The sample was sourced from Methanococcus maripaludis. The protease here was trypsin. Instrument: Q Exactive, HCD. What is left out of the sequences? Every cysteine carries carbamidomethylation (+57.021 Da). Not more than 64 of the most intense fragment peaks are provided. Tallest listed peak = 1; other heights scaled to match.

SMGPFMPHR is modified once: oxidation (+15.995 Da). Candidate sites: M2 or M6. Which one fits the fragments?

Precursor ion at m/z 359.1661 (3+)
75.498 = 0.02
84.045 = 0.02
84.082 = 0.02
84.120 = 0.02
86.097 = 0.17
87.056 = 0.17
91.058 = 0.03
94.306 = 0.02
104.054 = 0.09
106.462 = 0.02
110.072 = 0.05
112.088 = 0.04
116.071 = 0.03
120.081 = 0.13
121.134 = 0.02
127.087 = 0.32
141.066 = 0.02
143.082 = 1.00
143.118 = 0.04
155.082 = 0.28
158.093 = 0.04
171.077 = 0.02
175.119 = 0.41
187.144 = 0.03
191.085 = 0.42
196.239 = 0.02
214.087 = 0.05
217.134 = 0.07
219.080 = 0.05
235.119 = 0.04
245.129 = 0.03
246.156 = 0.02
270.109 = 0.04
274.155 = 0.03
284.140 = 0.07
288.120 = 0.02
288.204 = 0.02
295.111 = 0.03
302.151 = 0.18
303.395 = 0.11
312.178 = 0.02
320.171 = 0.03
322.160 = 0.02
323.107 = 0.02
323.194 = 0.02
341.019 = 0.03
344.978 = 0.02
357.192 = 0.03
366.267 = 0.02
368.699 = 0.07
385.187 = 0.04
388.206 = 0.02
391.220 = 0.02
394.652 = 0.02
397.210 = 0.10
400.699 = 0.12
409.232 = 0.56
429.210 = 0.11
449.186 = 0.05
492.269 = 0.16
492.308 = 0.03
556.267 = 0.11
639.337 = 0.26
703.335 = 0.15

So it is M6: SMGPFM(+15.99)PHR. y6 2+ at 400.699, y4 at 556.267 and y5 at 703.335 can be explained by M6 but not by M2.

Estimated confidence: 0.99
Annotated peaks: 104.054 is immonium M, 110.072 is immonium H, 112.088 is immonium R-NH3, 120.081 is immonium F, 158.093 is y1-NH3, 175.119 is y1, 191.085 is a2, 219.080 is b2, 302.151 is internal GPF, 312.178 is y2, 368.699 is y6-CH4SO 2+, 391.220 is y3-H2O, 397.210 is y7-CH4SO 2+, 400.699 is y6 2+, 409.232 is y3, 429.210 is y7 2+, 449.186 is internal GPFM(+15.99), 492.269 is y4-CH4SO, 556.267 is y4, 639.337 is y5-CH4SO, 703.335 is y5